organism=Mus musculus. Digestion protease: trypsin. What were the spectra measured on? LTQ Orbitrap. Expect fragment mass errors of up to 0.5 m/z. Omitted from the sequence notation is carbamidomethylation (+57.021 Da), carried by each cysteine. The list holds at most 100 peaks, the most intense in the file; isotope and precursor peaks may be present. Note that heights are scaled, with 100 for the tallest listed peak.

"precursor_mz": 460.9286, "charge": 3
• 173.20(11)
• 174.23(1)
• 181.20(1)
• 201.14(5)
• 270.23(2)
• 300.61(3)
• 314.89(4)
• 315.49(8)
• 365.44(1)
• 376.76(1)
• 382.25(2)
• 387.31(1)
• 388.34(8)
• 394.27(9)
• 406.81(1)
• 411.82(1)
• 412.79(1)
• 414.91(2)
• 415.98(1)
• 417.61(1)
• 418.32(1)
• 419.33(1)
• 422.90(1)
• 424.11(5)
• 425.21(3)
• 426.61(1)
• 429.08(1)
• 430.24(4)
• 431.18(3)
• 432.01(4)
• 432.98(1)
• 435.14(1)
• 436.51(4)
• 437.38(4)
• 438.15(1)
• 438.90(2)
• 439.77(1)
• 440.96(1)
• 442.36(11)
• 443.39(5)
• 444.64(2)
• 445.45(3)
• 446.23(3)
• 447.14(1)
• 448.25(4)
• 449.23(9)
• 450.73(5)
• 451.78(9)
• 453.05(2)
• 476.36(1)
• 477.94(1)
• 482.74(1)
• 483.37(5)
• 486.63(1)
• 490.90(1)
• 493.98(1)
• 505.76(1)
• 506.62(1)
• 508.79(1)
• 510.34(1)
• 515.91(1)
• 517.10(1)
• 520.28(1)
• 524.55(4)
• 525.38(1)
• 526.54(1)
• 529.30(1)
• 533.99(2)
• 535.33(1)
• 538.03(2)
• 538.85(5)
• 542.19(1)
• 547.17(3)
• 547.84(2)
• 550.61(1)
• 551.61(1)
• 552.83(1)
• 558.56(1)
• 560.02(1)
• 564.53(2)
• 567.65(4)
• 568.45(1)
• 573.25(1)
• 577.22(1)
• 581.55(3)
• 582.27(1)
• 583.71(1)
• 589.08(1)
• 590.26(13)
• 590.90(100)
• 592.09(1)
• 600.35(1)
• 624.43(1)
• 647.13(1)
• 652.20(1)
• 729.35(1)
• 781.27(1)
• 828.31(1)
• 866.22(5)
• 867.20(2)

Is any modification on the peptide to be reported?
Yes. Modification(s): a heavy SILAC label on K11 and a heavy SILAC label on R12.

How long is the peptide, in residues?
12 residues long.

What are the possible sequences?
  SLSQHVEAVDK(+6)R(+6)	0.99

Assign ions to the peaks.
590.90 (y10(2+)), 173.20 (a2), 394.27 (y10(3+)), 315.49 (y2), 201.14 (b2), 483.37 (y8(2+)), 430.24 (y3), 414.91 (y7(2+)), 533.99 (b10(2+))

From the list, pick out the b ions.
b2 and b10.

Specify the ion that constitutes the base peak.
The peak at m/z 590.90 is y10(2+): the last 10 residues (SQHVEAVDKR), charge 2+.

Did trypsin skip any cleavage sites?
None were missed.

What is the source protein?
Cerebellar degeneration-related protein 2-like (Cdr2l, A2A6T1), residues 417 to 428.